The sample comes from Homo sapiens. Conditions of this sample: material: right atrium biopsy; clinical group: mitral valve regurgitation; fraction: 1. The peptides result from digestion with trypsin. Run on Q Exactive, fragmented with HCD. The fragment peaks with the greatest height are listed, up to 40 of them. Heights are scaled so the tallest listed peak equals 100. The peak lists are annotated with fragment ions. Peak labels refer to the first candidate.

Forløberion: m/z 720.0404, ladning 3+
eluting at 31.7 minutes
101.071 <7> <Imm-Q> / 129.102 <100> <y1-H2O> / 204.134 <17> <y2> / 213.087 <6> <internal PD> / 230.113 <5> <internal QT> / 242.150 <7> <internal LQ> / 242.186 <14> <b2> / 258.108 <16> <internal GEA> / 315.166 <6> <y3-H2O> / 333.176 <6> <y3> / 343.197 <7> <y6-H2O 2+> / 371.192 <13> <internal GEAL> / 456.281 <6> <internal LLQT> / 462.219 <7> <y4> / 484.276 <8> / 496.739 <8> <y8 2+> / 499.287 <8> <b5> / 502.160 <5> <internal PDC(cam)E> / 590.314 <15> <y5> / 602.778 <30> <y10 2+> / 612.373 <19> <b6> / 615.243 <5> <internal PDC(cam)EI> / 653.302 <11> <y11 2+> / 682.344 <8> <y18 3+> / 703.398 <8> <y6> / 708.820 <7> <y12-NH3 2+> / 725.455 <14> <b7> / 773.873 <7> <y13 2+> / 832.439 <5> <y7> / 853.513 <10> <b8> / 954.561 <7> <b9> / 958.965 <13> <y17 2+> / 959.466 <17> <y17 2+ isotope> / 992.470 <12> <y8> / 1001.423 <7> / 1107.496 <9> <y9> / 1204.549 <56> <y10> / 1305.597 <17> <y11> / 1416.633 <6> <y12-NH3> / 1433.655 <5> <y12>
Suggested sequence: LKGEALLQTPDC(cam)EIKEEGK
Est. probability: 0.99
Precursor mass error: +0.3 ppm | Share of listed intensity explained: 97% | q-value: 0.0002 | Taxon: Homo sapiens | Measured neutral mass: 2157.099 Da | Order not fixed by the main ion series: G3-A5, G18-K19